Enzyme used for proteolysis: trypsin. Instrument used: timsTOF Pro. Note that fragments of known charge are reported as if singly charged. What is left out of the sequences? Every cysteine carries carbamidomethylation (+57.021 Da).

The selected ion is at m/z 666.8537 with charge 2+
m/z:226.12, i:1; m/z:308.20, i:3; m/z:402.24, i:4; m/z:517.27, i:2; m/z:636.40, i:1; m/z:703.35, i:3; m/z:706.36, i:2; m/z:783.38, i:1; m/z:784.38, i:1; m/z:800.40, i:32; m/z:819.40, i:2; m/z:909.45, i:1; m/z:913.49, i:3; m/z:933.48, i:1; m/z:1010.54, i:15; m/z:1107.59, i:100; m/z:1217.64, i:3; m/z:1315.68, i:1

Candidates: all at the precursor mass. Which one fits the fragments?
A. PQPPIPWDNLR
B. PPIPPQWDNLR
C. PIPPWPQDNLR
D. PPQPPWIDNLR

The answer is A. b and y ions matched: 8 for A, 4 for B, 3 for C and 5 for D.

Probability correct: 99%
Fragment matches: 402.24 is y3, 517.27 is y4, 703.35 is y5, 800.40 is y6, 913.49 is y7, 1010.54 is y8, 1107.59 is y9, 226.12 is b2, 783.38 is y6-NH3, 1217.64 is y10-H2O, 308.20 is internal-PPI, 706.36 is internal-PPIPWD